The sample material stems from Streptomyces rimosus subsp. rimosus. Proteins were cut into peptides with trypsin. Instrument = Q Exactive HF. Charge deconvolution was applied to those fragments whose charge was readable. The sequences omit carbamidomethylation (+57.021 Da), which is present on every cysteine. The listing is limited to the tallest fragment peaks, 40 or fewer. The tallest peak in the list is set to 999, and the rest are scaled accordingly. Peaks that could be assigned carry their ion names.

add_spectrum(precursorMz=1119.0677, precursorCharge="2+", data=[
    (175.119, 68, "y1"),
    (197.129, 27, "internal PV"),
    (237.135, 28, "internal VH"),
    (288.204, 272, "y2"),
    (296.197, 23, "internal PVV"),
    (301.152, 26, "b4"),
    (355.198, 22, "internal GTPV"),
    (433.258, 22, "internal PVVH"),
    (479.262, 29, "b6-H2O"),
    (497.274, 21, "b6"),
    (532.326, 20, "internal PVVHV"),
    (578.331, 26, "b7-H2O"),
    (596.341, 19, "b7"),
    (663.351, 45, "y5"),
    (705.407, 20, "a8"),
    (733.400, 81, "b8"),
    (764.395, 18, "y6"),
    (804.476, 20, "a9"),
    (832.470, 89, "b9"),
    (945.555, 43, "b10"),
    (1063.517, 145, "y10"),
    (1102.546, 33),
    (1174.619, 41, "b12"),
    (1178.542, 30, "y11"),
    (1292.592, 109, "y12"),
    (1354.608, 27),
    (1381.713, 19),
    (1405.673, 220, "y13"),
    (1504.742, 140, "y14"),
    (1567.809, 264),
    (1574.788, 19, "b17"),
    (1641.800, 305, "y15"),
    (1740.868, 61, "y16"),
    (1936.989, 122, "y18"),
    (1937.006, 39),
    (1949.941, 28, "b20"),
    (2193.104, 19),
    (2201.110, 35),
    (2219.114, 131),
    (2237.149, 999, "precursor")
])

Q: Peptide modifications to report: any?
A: None to report.

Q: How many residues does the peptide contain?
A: Length: 22 residues.

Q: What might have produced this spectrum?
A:
1) AAGTPVVHVINDGGANTPYDIR - almost certain

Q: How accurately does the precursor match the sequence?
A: Error -1.2 ppm vs. calculated m/z 1119.0691.

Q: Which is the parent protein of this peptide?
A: Streptothricin hydrolase (sttH1, A0ABY3YRW1), residues 65 to 86.

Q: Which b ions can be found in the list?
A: b4, b6, b7, b8, b9, b10, b12, b17 and b20.

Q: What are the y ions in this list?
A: y1, y2, y5, y6, y10, y11, y12, y13, y14, y15, y16 and y18.